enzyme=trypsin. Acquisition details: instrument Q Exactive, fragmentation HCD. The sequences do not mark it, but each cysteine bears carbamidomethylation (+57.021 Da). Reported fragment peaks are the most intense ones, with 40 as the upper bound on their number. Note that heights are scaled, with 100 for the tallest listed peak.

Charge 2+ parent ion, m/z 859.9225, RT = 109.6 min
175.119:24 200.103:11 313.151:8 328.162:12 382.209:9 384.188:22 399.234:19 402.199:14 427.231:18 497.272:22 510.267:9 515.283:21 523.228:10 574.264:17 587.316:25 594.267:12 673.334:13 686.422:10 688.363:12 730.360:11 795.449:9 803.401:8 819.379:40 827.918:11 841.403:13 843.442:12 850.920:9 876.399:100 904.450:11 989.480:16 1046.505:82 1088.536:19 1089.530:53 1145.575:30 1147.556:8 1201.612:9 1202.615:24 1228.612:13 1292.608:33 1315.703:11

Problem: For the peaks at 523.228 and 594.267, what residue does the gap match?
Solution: Subtraction gives 71.039, which matches the residue mass of alanine (A) (71.037).

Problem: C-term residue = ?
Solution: R, arginine.

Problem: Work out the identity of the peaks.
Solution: y1 = 175.119, b3 = 200.103, b5 = 328.162, a6 = 399.234, b6 = 427.231, b7-CH4SO = 510.267, y4 = 523.228, b7 = 574.264, y5 = 594.267, b8 = 673.334, b9 = 730.360, y8 = 819.379, precursor-CH4SO++ = 827.918, b10 = 843.442, precursor-H2O++ = 850.920, y9 = 876.399, y10 = 989.480, y11 = 1046.505, y12 = 1145.575, y13-CH4SO = 1228.612, y13 = 1292.608

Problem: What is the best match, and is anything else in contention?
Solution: AGAAGVM(+15.99)VGIGPGAACTSR [0.99]
Likely co-fragmented peptide: SAATALIGQTNTPASGGAK [z=2] - b5 = 402.199, b6 = 515.283, y7 = 587.316, y8 = 688.363, y12 = 1088.536, y13 = 1201.612